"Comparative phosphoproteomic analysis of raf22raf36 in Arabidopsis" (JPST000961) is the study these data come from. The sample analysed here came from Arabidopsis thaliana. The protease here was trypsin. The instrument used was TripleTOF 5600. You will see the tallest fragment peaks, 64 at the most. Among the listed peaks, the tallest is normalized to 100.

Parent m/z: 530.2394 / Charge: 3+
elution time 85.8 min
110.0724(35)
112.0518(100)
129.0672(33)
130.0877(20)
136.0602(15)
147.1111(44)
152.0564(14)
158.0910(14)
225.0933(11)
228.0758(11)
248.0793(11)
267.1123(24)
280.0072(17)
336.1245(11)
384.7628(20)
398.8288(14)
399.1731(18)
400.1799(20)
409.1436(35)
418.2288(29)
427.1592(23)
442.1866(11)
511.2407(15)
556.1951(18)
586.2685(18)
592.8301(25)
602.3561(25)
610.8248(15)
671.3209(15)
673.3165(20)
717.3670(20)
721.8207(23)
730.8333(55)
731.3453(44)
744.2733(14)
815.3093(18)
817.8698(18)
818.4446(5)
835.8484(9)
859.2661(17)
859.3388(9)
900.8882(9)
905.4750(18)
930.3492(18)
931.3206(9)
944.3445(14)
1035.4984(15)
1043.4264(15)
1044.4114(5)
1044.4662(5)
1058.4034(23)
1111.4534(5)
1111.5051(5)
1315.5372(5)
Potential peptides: {"GADSSHESTDAIEAAK": 0.99}
Precursor mass error: -3.1 ppm
Explained intensity: 43%
Measured neutral mass: 1587.696 Da
Order taken from the database: S4-E7, E13-A15
Fragment ions:
110.0724(35) immonium H
112.0518(100) ?
129.0672(33) b2
130.0877(20) y1-NH3
136.0602(15) ?
147.1111(44) y1
152.0564(14) ?
158.0910(14) ?
225.0933(11) ?
228.0758(11) ?
248.0793(11) ?
267.1123(24) ?
280.0072(17) ?
336.1245(11) ?
384.7628(20) ?
398.8288(14) ?
399.1731(18) ?
400.1799(20) ?
409.1436(35) ?
418.2288(29) y4
427.1592(23) internal DSSH
442.1866(11) ?
511.2407(15) y15³⁺
556.1951(18) ?
586.2685(18) b12²⁺
592.8301(25) ?
602.3561(25) y6
610.8248(15) ?
671.3209(15) ?
673.3165(20) y13²⁺
717.3670(20) y7
721.8207(23) b15²⁺
730.8333(55) y14²⁺
731.3453(44) y14²⁺ M+1
744.2733(14) ?
815.3093(18) ?
817.8698(18) ?
818.4446(5) y8
835.8484(9) ?
859.2661(17) ?
859.3388(9) ?
900.8882(9) ?
905.4750(18) y9
930.3492(18) ?
931.3206(9) ?
944.3445(14) ?
1035.4984(15) ?
1043.4264(15) ?
1044.4114(5) ?
1044.4662(5) ?
1058.4034(23) b11
1111.4534(5) ?
1111.5051(5) ?
1315.5372(5) ?